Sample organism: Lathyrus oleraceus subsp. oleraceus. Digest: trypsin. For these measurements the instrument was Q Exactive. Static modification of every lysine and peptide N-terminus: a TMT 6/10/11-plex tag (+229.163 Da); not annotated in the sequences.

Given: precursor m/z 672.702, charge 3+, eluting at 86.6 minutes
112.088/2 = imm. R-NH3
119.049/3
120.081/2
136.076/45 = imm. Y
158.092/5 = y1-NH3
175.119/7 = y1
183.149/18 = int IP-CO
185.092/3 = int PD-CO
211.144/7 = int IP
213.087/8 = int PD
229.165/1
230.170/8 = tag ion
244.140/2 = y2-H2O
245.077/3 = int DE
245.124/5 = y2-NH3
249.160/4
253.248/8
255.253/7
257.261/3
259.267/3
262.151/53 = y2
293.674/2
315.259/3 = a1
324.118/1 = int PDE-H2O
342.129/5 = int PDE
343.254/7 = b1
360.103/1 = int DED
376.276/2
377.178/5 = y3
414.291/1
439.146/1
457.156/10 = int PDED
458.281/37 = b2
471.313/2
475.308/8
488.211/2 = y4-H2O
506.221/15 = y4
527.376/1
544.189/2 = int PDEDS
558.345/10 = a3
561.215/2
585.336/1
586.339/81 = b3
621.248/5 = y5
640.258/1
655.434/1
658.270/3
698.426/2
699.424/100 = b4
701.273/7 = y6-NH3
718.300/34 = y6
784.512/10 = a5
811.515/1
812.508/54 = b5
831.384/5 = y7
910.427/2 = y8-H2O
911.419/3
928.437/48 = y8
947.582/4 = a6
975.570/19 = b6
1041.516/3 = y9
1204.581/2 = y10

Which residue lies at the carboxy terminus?
It is arginine (R).

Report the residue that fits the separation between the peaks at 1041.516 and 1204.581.
Here the gap is 163.065, a match for tyrosine (Y) with its residue mass of 163.063.

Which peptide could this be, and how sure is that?
#1 LDQLIYIPLPDEDSR, probability 0.99